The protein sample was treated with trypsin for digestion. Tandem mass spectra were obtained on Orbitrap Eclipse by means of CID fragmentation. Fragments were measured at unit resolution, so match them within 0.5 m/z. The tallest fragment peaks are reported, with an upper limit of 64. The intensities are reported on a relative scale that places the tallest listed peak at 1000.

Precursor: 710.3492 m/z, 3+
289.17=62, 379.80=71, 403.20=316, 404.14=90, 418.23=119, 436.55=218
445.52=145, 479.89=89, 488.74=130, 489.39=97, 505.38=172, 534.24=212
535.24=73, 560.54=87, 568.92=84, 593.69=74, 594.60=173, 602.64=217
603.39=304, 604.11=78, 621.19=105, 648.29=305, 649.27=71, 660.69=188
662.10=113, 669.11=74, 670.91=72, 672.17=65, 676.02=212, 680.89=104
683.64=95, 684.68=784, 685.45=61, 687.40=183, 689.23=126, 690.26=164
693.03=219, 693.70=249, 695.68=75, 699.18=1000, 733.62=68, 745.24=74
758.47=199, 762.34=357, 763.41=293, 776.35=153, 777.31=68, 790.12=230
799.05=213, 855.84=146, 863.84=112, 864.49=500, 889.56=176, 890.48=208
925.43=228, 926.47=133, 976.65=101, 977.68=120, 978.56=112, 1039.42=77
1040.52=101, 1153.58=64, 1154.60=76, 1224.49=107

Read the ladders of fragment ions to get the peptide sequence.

The precursor at m/z 710.3492, charge 3+, has a neutral mass of 2128.026 Da.

In the y series, reading runs from the C-terminus and begins at water plus a proton (19.018):
y2 289.17: +270.15 = maybe N + R; order not shown
y3 403.20: +114.03 = N
y4 534.24: +131.04 = M
y5 648.29: +114.05 = N
y6 762.34: +114.05 = N
y7 925.43: +163.09 = Y
y8 1039.42: +113.99 = N
y9 1153.58: +114.16 = N
Final y -> MH+: 975.45 = a gap that this step does not resolve

For the b series, read from the N-terminus and start from a proton (1.007):
b1 418.23: +417.22 = L/I with the terminal +304.21
b2 505.38: +87.15 = S
b? 776.35: +270.97 = maybe D + R; order not shown
b? 889.56: +113.21 = L/I
b? 976.65: +87.09 = S

So far the sequence reads [TMTpro]-LS[270.97]LSNNYNNMN[270.15], with masses in place of the unread parts. I and L are not distinguished.

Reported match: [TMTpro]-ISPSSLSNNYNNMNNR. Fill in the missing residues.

270.97 = PSS (calculated 271.117)
270.15 = NR (calculated 270.144)
Whole peptide: calculated 2128.029 Da, measured 2128.026.

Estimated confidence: 99%
Identified fragments: 289.17 [y(2)], 403.20 [y(3)], 534.24 [y(4)], 648.29 [y(5)], 762.34 [y(6)], 925.43 [y(7)], 1039.42 [y(8)], 1153.58 [y(9)], 621.19 [y(10)++], 418.23 [b(1)], 505.38 [b(2)], 776.35 [b(5)], 889.56 [b(6)], 976.65 [b(7)], 684.68 [b(10)++], 863.84 [b(13)++], 745.24 [y(6)-NH3], 758.47 [b(5)-H2O], 404.14 [y(3) 13C], 535.24 [y(4) 13C], 649.27 [y(5) 13C], 777.31 [b(5) 13C], 926.47 [y(7) 13C]